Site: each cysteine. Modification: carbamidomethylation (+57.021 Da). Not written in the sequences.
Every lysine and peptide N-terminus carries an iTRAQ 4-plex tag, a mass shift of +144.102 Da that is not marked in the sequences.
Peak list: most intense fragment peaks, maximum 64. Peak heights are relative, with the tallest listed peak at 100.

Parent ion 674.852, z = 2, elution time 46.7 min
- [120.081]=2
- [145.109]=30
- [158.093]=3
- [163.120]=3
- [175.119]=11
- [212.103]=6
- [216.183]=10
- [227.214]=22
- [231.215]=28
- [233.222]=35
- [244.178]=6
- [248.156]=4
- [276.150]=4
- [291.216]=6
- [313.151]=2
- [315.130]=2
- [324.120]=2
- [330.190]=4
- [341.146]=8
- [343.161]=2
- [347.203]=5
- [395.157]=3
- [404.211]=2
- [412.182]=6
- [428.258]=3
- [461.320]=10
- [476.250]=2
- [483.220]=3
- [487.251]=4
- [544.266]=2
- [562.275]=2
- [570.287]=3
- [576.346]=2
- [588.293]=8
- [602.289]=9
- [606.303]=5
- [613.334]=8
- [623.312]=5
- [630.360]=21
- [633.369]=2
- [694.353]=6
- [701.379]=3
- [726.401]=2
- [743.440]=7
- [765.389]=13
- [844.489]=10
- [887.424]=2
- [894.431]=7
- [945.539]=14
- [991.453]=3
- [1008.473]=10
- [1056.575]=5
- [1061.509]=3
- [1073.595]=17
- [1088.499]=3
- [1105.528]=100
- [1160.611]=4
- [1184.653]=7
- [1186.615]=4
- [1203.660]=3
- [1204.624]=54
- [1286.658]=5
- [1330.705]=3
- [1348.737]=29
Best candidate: VPNEAAFETAR (confidence 0.99)
Mods: only the fixed ones | Elemental formula: C56[13C]3H93N16[15N]O19 | Theoretical neutral mass: 1347.6905 Da | Backbone bonds with an ion: 9 of 10 | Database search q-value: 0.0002 | Residues whose order the peaks leave open: T9-A10
Peak annotations: 120.081: imm(F), 145.109: cleaved tag, 158.093: y1-NH3, 175.119: y1, 216.183: a1, 244.178: b1, 315.130: internal-NEA, 341.146: internal-PNE, 347.203: y3, 412.182: internal-PNEA, 476.250: y4, 483.220: internal-PNEAA, 544.266: y10-H2O(2+), 623.312: y5, 694.353: y6, 765.389: y7, 894.431: y8, 991.453: y9-NH3, 1008.473: y9, 1088.499: y10-NH3, 1105.528: y10
Further peaks fit a co-eluting peptide: MQTTIPTGSIR, charge 2, m/z 674.87; its peaks: 404.211: b2, 606.303: b4, 630.360: y6, 743.440: y7, 844.489: y8, 945.539: y9, 1073.595: y10

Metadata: Sample species: Neisseria gonorrhoeae. The study compares the whole-cell proteomes of three extended-spectrum cephalosporin-resistant Neisseria gonorrhoeae clinical isolates with the susceptible reference strain ATCC 49226 to explore resistance mechanisms. All four strains were labelled with iTRAQ 4plex, mixed, and fractionated by high-pH reversed-phase chromatography before low-pH nano-LC-MS/MS. Cells grown 20 h on GC agar, lysed in urea/SDS with sonication, reduced, alkylated, acetone-precipitated, trypsin-digested, iTRAQ 4plex labelled and pooled; high-pH RP fractionation into 12 fractions; nano-LC C18 on Q Exactive. Conditions of this sample: material: cells; medium: GC agar; time: 20 h growth; extract: whole-cell lysate, tryptic peptides; itraq channels: reference strain ATCC 49226 (114) and three cephalosporin-resistant clinical isolates (115, 116, 117). enzyme=trypsin. Spectrometer: Q Exactive.